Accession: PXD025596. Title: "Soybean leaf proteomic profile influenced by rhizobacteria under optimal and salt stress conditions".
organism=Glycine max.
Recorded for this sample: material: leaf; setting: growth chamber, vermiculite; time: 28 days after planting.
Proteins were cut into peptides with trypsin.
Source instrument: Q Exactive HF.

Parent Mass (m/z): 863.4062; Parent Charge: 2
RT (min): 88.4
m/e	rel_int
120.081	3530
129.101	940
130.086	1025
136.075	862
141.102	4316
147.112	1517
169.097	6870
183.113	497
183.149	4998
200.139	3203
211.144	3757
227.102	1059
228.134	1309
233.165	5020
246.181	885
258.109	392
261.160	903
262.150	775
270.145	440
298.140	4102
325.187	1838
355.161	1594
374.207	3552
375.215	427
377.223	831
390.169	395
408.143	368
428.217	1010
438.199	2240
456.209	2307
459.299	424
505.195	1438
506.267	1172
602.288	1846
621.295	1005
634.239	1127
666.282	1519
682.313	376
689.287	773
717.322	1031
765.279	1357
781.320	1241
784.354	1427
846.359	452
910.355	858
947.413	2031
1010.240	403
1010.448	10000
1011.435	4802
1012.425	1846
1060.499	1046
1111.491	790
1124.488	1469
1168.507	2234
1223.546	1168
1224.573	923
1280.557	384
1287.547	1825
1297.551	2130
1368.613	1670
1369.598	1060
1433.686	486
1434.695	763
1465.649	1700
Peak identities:
y1 +K	147.112
y2 +V	246.181
y3 +M	377.223
y4 +E	506.267
y5 +D	621.295
y6 +Y	784.354
y8 +PE	1010.448
y9 +T	1111.491
y10 +G	1168.507
y11 +E	1297.551
y12 +A	1368.613
y13 +P	1465.649
b2 +FI	261.160
y1-H2O	129.101
y1-NH3	130.086
y11-NH3	1280.557
a2	233.165
internal-AEG	258.109
internal-PAE	298.140
internal-PAEG	355.161
internal-PAEGT	456.209
internal-PEYD	505.195
internal-PEYDE	634.239
internal-PEYDEM	765.279
Imm-F	120.081
Imm-Y	136.075
Match: FIPAEGTPEYDEMVK
P(correct): 99%
Precursor mass error: +0.6 ppm
Bonds covered: 12 of 14
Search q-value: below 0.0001
Order taken from the database: F1-I2, P8-E9